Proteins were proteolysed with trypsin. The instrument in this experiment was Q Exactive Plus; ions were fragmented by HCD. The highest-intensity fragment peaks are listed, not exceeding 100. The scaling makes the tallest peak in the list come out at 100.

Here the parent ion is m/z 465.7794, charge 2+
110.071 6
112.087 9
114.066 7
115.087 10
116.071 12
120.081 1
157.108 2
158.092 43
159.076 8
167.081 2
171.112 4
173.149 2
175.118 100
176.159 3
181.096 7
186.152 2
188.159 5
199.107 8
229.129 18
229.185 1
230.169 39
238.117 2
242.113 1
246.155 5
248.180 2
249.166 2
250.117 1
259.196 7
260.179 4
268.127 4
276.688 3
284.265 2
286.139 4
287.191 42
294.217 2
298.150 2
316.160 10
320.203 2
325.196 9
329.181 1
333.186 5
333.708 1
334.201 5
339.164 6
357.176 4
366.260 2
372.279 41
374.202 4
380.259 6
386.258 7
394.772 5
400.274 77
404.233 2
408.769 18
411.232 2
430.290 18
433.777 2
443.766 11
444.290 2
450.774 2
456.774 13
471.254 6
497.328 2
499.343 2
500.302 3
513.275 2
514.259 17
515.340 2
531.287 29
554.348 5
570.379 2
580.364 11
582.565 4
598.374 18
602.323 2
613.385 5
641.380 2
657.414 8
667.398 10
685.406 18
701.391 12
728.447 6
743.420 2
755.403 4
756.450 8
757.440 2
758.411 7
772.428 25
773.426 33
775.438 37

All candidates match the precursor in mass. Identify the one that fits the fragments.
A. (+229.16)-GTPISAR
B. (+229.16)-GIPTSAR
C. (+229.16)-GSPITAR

Candidate B: (+229.16)-GIPTSAR.

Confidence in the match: 0.98
What each peak is: 175.118 y1 | 246.155 y2 | 333.186 y3 | 531.287 y5 | 287.191 b1 | 400.274 b2 | 497.328 b3 | 598.374 b4 | 685.406 b5 | 756.450 b6 | 157.108 y1-H2O | 158.092 y1-NH3 | 229.129 y2-NH3 | 316.160 y3-NH3 | 513.275 y5-H2O | 514.259 y5-NH3 | 580.364 b4-H2O | 667.398 b5-H2O | 259.196 a1 | 372.279 a2 | 570.379 a4 | 657.414 a5 | 728.447 a6 | 456.774 precursor-H2O^2 | 159.076 SA internal | 171.112 PT-CO internal | 181.096 PT-H2O internal | 199.107 PT internal | 268.127 PTS-H2O internal | 286.139 PTS internal | 357.176 PTSA internal | 112.087 immonium R-NH3 | 230.169 tag ion